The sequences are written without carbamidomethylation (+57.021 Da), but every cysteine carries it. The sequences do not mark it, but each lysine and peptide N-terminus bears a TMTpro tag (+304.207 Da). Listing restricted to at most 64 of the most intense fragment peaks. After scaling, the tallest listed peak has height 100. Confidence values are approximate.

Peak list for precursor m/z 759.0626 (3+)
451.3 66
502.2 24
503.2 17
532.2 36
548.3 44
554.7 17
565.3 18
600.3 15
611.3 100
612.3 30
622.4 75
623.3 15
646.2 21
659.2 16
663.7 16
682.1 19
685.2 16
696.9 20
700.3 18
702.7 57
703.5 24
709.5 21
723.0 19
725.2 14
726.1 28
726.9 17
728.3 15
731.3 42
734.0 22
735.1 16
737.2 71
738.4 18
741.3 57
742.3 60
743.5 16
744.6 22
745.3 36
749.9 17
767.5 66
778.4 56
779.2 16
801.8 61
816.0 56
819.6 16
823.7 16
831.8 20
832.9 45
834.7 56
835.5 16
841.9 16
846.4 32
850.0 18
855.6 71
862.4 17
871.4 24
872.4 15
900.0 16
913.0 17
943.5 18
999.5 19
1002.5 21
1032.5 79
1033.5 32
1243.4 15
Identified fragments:
  451.3 y1
  611.3 y2
  612.3 y2 M+1
  622.4 y8 2+
  702.7 b10 2+
  731.3 b4
  742.3 y3
  743.5 y3 M+1
  767.5 b11 2+
  832.9 b12 2+
  846.4 b5
  871.4 y4
  872.4 y4 M+1
  913.0 b13 2+
  999.5 y6
  1032.5 b6
  1033.5 b6 M+1
Best hit: LLAEDWPFGAEMCK (99%)
Modified residues: only the fixed ones; Formula: C91[13C]14H161N19[15N]4O28S2; Share of listed intensity explained: 39%; Species: Homo sapiens; Residues whose order the peaks leave open: L1-E4, P7-F8, G9-A10

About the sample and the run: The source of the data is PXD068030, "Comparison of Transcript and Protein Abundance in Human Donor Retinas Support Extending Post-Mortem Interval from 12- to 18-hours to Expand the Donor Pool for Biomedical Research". Origin (species): Homo sapiens. Sample conditions: material: retina (macular punch inferior to fovea); mixed in multiplex: post-mortem interval 12 h and 18 h, 7 donors; fraction: high pH fraction 31% acetonitrile. The protease used was trypsin. The measurements used Orbitrap Eclipse as the mass spectrometer and CID for fragmentation. Low-resolution MS/MS; allow 0.5 m/z on fragment masses.